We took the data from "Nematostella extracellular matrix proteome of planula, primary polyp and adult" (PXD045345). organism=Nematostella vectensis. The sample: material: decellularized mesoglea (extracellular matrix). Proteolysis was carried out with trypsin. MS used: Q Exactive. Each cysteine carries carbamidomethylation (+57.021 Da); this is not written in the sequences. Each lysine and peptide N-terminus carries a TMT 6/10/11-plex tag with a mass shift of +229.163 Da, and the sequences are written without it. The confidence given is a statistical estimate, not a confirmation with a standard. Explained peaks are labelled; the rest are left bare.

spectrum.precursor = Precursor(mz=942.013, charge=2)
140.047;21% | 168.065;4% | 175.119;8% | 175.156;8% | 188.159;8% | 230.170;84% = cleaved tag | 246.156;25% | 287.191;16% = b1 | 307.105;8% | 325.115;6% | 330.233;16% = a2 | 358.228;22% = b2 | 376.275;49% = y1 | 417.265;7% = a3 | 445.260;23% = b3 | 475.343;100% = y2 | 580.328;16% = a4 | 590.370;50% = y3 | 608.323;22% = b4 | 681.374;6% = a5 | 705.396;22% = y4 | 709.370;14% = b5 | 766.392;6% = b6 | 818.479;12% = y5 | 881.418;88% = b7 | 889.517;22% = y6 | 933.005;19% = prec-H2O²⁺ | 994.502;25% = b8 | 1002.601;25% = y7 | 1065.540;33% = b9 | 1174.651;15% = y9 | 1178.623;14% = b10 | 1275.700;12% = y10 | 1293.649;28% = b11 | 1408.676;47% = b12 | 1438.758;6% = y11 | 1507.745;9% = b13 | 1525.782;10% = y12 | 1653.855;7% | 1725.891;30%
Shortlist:
#1 GASYTGDIAIDDVK, very strong, 99%
Modifications: only the fixed ones | Formula: C77[13C]8H137N17[15N]2O28 | Theoretical neutral mass: 1882.0090 Da | Cleavages seen: 13 of 13 | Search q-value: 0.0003 | Source protein: Uncharacterized protein (NEMVEDRAFT_v1g198667, A7RL30) | Observed mass: 1882.011 Da | Order not shown by the fragments: none